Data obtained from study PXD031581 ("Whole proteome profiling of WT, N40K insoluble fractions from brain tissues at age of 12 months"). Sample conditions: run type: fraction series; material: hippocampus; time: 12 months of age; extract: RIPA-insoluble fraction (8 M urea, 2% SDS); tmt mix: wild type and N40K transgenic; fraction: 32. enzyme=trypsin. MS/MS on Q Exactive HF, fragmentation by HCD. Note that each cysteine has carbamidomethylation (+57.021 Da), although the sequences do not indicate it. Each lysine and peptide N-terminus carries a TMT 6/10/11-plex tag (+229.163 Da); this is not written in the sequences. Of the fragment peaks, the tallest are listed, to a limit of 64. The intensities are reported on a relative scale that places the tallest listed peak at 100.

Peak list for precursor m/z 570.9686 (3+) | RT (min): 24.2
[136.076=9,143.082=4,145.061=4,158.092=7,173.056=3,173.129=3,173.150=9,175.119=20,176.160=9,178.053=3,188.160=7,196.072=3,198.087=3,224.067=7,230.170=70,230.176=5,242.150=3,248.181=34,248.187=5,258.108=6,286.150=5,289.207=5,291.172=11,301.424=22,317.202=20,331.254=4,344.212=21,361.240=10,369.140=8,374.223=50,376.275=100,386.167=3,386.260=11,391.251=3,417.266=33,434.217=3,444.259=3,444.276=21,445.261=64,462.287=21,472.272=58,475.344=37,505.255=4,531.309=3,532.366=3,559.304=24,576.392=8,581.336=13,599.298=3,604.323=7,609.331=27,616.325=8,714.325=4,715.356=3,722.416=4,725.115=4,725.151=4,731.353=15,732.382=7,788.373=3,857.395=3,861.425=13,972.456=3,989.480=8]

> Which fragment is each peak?
- 158.092: y1-NH3
- 175.119: y1
- 230.170: whole tag
- 286.150: y2-NH3
- 344.212: b1
- 386.167: int QEQ
- 434.217: y3
- 444.276: a2
- 472.272: b2
- 505.255: y4
- 581.336: a3
- 604.323: y5
- 609.331: b3
- 715.356: y6-NH3
- 722.416: b4
- 732.382: y6
- 861.425: y7
- 972.456: y8-NH3
- 989.480: y8

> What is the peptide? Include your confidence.
NQHLQEQVAMQR (99%)

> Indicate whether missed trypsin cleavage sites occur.
None were missed.

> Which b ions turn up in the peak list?
b1, b2, b3 and b4.